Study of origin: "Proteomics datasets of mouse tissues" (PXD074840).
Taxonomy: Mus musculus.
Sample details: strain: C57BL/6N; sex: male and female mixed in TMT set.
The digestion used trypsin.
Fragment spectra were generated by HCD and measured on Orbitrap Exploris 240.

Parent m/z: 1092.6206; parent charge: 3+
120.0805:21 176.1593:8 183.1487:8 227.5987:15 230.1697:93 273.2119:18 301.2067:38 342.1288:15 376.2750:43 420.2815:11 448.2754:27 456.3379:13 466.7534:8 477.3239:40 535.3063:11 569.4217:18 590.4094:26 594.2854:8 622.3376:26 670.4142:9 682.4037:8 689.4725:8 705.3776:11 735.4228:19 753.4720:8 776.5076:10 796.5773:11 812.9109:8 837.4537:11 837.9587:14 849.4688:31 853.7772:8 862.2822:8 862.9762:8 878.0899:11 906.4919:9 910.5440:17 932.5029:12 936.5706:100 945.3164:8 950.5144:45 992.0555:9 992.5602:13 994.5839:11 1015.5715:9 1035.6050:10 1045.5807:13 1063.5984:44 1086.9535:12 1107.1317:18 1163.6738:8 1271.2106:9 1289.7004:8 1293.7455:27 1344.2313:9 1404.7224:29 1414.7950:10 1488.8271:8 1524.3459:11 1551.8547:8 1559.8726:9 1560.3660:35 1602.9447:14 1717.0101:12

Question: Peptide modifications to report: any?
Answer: Yes. Modification(s): a TMT 6/10/11-plex tag on the N-terminus, carbamidomethylation on C20 and a TMT 6/10/11-plex tag on K25.

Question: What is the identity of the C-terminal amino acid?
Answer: That is lysine (K).

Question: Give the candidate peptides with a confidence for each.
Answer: [+229.1629]-AFSSLNTLPEDLRPIVPLFC[+57.0215]SVLTK[+229.1629]
Confidence in the match: almost certain

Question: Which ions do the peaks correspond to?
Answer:
m/z 376.2750: y1
m/z 477.3239: y2
m/z 590.4094: y3
m/z 689.4725: y4
m/z 776.5076: y5
m/z 1293.7455: y9
m/z 1602.9447: y12
m/z 936.5706: y14 2+
m/z 1107.1317: y17 2+
m/z 1163.6738: y18 2+
m/z 1271.2106: y20 2+
m/z 1414.7950: y23 2+
m/z 992.5602: y24 3+
m/z 301.2067: b1
m/z 448.2754: b2
m/z 535.3063: b3
m/z 622.3376: b4
m/z 735.4228: b5
m/z 849.4688: b6
m/z 950.5144: b7
m/z 1063.5984: b8
m/z 1289.7004: b10
m/z 1404.7224: b11
m/z 837.4537: b13 2+
m/z 992.0555: b16 2+
m/z 932.5029: b7-H2O
m/z 1045.5807: b8-H2O
m/z 273.2119: a1
m/z 420.2815: a2
m/z 1035.6050: a8
m/z 1086.9535: precursor-NH3 3+
m/z 342.1288: PED internal
m/z 120.0805: immonium F
m/z 230.1697: whole tag
m/z 837.9587: b13 2+ isotope